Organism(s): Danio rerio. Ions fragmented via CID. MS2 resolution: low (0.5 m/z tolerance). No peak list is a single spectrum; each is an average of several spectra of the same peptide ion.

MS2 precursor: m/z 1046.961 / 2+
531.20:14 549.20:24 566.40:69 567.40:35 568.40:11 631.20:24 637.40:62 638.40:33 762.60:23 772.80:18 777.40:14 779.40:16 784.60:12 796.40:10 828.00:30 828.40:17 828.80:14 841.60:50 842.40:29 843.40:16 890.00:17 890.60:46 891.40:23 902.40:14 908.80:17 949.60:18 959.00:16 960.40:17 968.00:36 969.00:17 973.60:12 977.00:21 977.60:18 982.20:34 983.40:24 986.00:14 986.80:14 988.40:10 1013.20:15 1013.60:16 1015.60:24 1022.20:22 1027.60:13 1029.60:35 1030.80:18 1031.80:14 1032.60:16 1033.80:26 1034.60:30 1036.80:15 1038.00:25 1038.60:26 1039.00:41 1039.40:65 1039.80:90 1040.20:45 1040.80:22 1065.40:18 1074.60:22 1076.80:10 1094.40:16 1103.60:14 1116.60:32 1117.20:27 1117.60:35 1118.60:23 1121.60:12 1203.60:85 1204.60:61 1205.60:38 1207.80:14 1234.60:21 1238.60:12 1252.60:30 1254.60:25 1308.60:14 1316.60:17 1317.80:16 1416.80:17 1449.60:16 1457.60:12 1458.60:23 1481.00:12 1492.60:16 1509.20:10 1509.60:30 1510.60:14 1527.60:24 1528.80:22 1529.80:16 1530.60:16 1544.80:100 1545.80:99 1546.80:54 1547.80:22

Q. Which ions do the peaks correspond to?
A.
566.40	y4
637.40	y5
784.60	y6
841.60	y7
1029.60	y9
1116.60	y10
1203.60	y11
1316.60	y12
1544.80	y14
968.00	y17²⁺
549.20	b5
777.40	b7
890.60	b8
977.60	b9
1121.60	b11
1252.60	b12
1527.60	b15
531.20	b5-H2O
1103.60	b11-H2O
1234.60	b12-H2O
1038.00	precursor-H2O²⁺
638.40	y5+i
842.40	y7+i
891.40	b8+i
1204.60	y11+i
1545.80	y14+i

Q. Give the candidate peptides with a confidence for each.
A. SAMMQPMISSGMGM(+15.99)APFFR (high)

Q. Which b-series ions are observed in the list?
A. b5, b7, b8, b9, b11, b12 and b15.

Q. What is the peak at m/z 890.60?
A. The peak at m/z 890.60 is assigned to b8, which represents the first 8 residues (SAMMQPMI), charge 1+.